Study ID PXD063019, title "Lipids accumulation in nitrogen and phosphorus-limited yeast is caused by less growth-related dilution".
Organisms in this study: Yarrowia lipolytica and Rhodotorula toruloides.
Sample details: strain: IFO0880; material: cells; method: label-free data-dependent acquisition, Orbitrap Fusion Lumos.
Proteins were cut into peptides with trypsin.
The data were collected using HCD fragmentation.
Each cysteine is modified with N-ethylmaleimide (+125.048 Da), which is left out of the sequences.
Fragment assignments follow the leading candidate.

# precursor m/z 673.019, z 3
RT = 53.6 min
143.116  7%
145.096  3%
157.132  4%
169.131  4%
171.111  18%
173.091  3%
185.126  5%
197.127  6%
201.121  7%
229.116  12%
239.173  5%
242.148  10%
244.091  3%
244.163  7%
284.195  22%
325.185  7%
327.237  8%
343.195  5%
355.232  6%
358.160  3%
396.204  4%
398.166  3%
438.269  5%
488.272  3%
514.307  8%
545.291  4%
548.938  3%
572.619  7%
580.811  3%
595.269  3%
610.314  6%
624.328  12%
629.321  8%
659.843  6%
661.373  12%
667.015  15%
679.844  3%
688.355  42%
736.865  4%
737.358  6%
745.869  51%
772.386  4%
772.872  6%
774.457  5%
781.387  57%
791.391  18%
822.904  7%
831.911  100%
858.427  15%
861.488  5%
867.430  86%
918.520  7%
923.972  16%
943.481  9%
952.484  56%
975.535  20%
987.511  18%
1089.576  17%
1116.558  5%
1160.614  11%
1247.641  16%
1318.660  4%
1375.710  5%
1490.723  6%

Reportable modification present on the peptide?
No, none.

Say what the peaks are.
- 244.163: y2 +PK
- 514.307: y4 +NR
- 661.373: y5 +F
- 774.457: y6 +L
- 861.488: y7 +S
- 918.520: y8 +G
- 975.535: y9 +G
- 488.272: y9 2+
- 1089.576: y10 +N
- 545.291: y10 2+
- 1160.614: y11 +A
- 580.811: y11 2+
- 1247.641: y12 +S
- 624.328: y12 2+
- 659.843: y13 2+ +A
- 1375.710: y14 +G
- 688.355: y14 2+
- 1490.723: y15 +D
- 745.869: y15 2+
- 781.387: y16 2+ +A
- 831.911: y17 2+ +T
- 867.430: y18 2+ +A
- 923.972: y19 2+ +L
- 952.484: y20 2+ +G
- 171.111: b2 +IG
- 284.195: b3 +L
- 355.232: b4 +A
- 679.844: y14-NH3 2+
- 736.865: y15-H2O 2+
- 737.358: y15-NH3 2+
- 772.386: y16-H2O 2+
- 772.872: y16-NH3 2+
- 822.904: y17-H2O 2+
- 858.427: y18-H2O 2+
- 943.481: y20-H2O 2+
- 438.269: b5-H2O
- 143.116: a2
- 327.237: a4
- 667.015: parent-H2O 3+
- 145.096: int. AT-CO
- 157.132: int. LA-CO
- 173.091: int. AT
- 185.126: int. LA
- 201.121: int. SL
- 242.148: int. GLA
- 244.091: int. ADG
- 343.195: int. GLAT

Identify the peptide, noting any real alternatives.
IGLATADGASANGGSLFNRPK
Conf.: 0.99
Probably co-isolated: VEEPVPVFADDK (2+, m/z 672.84): b2 229.116, b3 358.160, y5 595.269, y7 791.391, y9 987.511, y10 1116.558